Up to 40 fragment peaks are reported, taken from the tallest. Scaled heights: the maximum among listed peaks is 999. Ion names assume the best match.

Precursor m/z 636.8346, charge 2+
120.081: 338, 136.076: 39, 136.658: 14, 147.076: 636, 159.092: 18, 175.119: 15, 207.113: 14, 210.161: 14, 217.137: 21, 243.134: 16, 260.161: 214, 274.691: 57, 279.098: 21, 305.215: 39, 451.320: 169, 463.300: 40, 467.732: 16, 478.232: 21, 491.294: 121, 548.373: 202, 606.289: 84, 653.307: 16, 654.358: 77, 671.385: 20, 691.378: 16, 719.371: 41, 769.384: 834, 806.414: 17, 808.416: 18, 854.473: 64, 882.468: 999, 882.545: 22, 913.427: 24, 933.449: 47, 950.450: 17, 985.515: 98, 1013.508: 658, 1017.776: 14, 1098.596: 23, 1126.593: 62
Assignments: 147.076 y1 +Q, 260.161 y2 +I, 491.294 b1 +(tmtpro)-W, 654.358 b2 +Y, 769.384 b3 +D, 882.468 b4 +L, 1013.508 b5 +M, 1126.593 b6 +I, 243.134 y2-17, 463.300 a1, 854.473 a4, 985.515 a5, 1098.596 a6, 279.098 internal-YD, 136.076 immonium Y, 159.092 immonium W, 305.215 cleaved tag
Possible peptides:
- (tmtpro)-WYDLMIQ: secure, 99%
PTMs: a TMTpro tag on the N-terminus
Chemical formula: C54[13C]7H90N10[15N]2O15S
Calculated monoisotopic mass: 1271.6545 Da
Precursor mass error: +0.1 ppm
Explained intensity: 76%
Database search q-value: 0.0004
Source protein: Succinate-semialdehyde dehydrogenase, mitochondrial (Aldh5a1, Q8BWF0)
Location: 115-121
Protein's organism: Mus musculus
Observed mass: 1271.655 Da
Specificity: one end was not made by the enzyme
Order not fixed by the main ion series: none

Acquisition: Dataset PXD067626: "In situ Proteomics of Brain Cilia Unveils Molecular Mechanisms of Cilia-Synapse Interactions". Species of origin: Mus musculus. Experimental condition: extract: streptavidin-enriched biotinylated proteins; fraction: fraction 7. The proteins were cleaved with trypsin. Fragmentation: HCD.